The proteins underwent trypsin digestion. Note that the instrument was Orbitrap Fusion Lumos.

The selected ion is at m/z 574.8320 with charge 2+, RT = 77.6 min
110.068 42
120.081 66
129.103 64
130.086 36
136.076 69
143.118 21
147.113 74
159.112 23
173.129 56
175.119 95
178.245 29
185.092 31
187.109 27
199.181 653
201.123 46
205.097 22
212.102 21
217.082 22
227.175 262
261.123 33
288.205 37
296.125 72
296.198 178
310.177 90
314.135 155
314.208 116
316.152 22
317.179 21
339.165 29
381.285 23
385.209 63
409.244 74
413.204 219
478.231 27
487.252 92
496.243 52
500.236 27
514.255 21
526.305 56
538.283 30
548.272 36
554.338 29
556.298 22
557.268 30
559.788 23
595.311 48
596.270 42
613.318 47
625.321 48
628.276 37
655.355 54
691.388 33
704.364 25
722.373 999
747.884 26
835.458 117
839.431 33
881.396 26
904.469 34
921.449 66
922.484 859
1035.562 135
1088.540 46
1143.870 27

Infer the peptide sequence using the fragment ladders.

A precursor at m/z 574.8320 with charge 2+ means a neutral mass of 1147.649 Da.

y ladder, read from the C-terminal end, beginning with water plus a proton (19.018):
y1 147.113: +128.095 = K
y2 310.177: +163.064 = Y
y3 409.244: +99.067 = V
y4 538.283: +129.039 = E
y5 625.321: +87.038 = S
y6 722.373: +97.052 = P
y7 835.458: +113.085 = L/I
y8 922.484: +87.026 = S
y9 1035.562: +113.078 = L/I
Taking the last y ion from MH+ leaves 113.09 = L/I

The b series is read from the N-terminus and starts from a proton (1.007):
b2 227.175: +226.168 = a gap consistent with L/I + L/I
b3 314.208: +87.033 = S

Match = LLSLPSEVYK, mass (calc.) = 1147.649 Da. The ladders do not distinguish L from I.

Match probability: 99%
Identified fragments: 129.103 = y(1)-H2O+, 130.086 = y(1)-NH3+, 136.076 = imm(Y), 147.113 = y(1)+, 173.129 = internal-LS-CO, 185.092 = internal-PS, 199.181 = a(2)+, 201.123 = internal-LS, 217.082 = internal-SE, 227.175 = b(2)+, 296.125 = internal-PSE-H2O, 296.198 = b(3)-H2O+, 310.177 = y(2)+, 314.135 = internal-PSE, 314.208 = b(3)+, 316.152 = internal-SEV, 385.209 = internal-SLPS, 409.244 = y(3)+, 413.204 = internal-PSEV, 538.283 = y(4)+, 625.321 = y(5)+, 704.364 = y(6)-H2O+, 722.373 = y(6)+, 835.458 = y(7)+, 904.469 = y(8)-H2O+, 922.484 = y(8)+, 1035.562 = y(9)+